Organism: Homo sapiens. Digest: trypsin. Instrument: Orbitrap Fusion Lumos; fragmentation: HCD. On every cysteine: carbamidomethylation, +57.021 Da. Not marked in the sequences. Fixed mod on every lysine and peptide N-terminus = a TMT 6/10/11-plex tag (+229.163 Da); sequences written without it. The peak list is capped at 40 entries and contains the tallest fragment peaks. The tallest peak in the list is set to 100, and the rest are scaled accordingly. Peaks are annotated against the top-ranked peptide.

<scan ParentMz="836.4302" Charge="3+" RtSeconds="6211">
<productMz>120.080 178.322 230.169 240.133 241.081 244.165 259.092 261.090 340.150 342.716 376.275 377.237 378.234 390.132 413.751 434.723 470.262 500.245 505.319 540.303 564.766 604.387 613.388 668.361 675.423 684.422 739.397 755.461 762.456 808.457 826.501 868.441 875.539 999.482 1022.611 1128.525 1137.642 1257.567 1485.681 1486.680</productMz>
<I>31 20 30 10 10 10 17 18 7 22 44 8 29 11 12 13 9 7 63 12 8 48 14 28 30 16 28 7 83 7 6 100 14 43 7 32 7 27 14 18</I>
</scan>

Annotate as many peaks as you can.
* 120.080 = immonium F
* 230.169 = whole tag
* 241.081 = internal EE-H2O
* 259.092 = internal EE
* 261.090 = internal EM
* 376.275 = y1
* 377.237 = b1
* 390.132 = internal EME
* 505.319 = y2
* 540.303 = b2
* 604.387 = y3
* 668.361 = b3
* 675.423 = y4
* 739.397 = b4
* 762.456 = y5
* 868.441 = b5
* 875.539 = y6
* 999.482 = b6
* 1022.611 = y7
* 1128.525 = b7
* 1137.642 = y8
* 1257.567 = b8
* 1485.681 = b10
* 1486.680 = b10 iso1

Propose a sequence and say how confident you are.
FYQAEMEELDFISAVEK
Posterior probability: 0.99

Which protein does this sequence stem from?
Serpin B6 (SERPINB6, P35237), residues 113 to 129.